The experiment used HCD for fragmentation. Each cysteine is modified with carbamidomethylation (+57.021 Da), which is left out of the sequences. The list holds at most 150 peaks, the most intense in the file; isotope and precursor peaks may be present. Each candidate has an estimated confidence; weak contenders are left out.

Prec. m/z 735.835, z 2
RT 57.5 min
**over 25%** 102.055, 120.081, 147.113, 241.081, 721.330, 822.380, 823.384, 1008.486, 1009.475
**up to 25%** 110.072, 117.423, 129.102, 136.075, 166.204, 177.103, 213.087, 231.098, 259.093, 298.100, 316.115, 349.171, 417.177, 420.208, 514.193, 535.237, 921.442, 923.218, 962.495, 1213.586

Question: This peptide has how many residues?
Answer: Residue count: 14.

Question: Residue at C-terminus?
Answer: K = lysine.

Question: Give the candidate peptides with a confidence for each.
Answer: EEGFSVTSVDASDK
Assignment confidence: 0.99

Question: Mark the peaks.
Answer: 147.113 (y1 +K); 349.171 (y3 +SD); 420.208 (y4 +A); 535.237 (y5 +D); 721.330 (y7 +SV); 822.380 (y8 +T); 921.442 (y9 +V); 1008.486 (y10 +S); 259.093 (b2 +EE); 316.115 (b3 +G); 129.102 (y1-18); 241.081 (b2-18); 298.100 (b3-18); 102.055 (a1); 231.098 (a2); 120.081 (imm(F)); 823.384 (y8 M+1)

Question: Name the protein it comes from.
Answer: Glycine N-methyltransferase (GNMT, Q14749), residues 77 to 90.